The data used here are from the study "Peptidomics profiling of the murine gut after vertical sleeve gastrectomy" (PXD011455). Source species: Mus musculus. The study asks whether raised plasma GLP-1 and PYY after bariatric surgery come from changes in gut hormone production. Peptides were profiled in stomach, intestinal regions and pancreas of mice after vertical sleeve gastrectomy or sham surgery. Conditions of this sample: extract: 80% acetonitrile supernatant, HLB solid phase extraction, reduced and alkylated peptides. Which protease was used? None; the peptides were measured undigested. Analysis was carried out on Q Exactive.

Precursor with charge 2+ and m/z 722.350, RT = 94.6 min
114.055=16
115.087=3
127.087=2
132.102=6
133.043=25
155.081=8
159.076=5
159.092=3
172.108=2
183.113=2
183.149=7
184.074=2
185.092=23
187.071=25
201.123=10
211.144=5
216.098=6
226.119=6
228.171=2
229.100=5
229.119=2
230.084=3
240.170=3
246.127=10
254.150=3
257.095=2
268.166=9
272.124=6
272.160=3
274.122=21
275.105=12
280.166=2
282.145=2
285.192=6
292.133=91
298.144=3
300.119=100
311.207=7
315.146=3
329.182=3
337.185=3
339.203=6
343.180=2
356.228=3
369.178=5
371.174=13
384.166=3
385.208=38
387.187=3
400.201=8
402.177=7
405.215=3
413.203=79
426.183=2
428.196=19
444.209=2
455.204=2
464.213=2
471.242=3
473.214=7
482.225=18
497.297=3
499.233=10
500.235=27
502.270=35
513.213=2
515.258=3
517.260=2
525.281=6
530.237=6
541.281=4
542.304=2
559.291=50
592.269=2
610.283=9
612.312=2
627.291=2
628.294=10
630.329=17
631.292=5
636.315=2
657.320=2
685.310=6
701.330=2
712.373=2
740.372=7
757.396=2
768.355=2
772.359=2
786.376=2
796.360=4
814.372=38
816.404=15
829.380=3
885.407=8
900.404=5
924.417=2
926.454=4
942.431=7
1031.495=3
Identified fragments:
132.10: y1
292.13: y2
405.22: y3
502.27: y4
559.29: y5
630.33: y6
816.40: y7
1031.50: y9
114.06: b1
185.09: b2
300.12: b3
413.20: b4
500.24: b5
628.29: b6
814.37: b7
885.41: b8
942.43: b9
274.12: y2-H2O
482.23: b5-H2O
610.28: b6-H2O
796.36: b7-H2O
924.42: b9-H2O
272.12: a3
385.21: a4
786.38: a7
127.09: internal GP-CO
155.08: internal GP
159.08: internal AD-CO
183.11: internal IS-H2O
183.15: internal PL-CO
187.07: internal AD
201.12: internal IS
211.14: internal PL
216.10: internal SQ
226.12: internal AGP
229.12: internal DI
268.17: internal GPL
315.15: internal QW
329.18: internal ISQ
339.20: internal AGPL
371.17: internal PLC[Carbamidomethyl]
384.17: internal SQW-H2O
387.19: internal ADIS
402.18: internal SQW
428.20: internal GPLC[Carbamidomethyl]
444.21: internal DISQ
473.21: internal SQWA
515.26: internal ISQW
133.04: imm(C(cam))
159.09: imm(W)
Assignment: [Acetyl]-AADISQWAGPLC[Carbamidomethyl]L
Confidence: 99%
Modifications: acetylation on the N-terminus and carbamidomethylation on C12 | Formula: C64H98N16O20S | Calculated mass: 1442.6864 Da | Intensity explained: 82% | Source protein: Phosphatidylethanolamine-binding protein 1 (Pebp1, P70296) | Position in protein: 2-14 | Observed mass: 1442.685 Da | Stretches of unproven order: none